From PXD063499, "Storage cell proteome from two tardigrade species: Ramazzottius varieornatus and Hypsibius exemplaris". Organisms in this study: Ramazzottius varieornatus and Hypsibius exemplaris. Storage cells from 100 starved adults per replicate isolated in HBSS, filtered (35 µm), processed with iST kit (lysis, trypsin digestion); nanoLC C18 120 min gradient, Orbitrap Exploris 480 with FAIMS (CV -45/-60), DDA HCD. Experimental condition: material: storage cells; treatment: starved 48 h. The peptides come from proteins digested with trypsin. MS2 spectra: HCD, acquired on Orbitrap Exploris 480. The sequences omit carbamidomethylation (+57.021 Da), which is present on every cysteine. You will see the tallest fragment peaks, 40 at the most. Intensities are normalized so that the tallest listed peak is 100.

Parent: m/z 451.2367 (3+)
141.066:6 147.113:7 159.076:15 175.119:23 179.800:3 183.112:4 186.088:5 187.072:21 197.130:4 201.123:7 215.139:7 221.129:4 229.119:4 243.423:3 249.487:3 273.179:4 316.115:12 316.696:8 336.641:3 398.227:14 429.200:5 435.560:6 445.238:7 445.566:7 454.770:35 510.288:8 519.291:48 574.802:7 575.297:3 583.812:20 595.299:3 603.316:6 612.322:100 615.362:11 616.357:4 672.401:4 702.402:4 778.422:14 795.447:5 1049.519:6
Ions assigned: [(612.322, "y_10(2+)"), (519.291, "y_8(2+)"), (454.770, "y_7(2+)"), (175.119, "y_1"), (187.072, "int GE"), (583.812, "y_9(2+)"), (159.076, "int GE-28"), (398.227, "y_6(2+)"), (778.422, "y_6-17"), (316.115, "int GEE"), (615.362, "y_5-17"), (510.288, "y_8-18(2+)"), (316.696, "y_5(2+)"), (215.139, "int TI"), (574.802, "y_9-18(2+)"), (445.238, "p-18(3+)"), (445.566, "p-17(3+)"), (603.316, "y_10-18(2+)"), (795.447, "y_6"), (429.200, "int GEEL"), (186.088, "b_3"), (273.179, "y_4(2+)"), (197.130, "int TI-18"), (575.297, "y_9-17(2+)")]
Assignment: GAGEELYSTIRR, 0.99
Mods: none
Elemental formula: C57H94N18O20
Mass error: -0.7 ppm
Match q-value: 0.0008
Source protein: Uncharacterized protein (RvY_01122-1, A0A1D1UMC8)
Protein positions: 332-343
Measured neutral mass: 1350.688 Da
Residues whose order the peaks leave open: G1-A2, T9-R11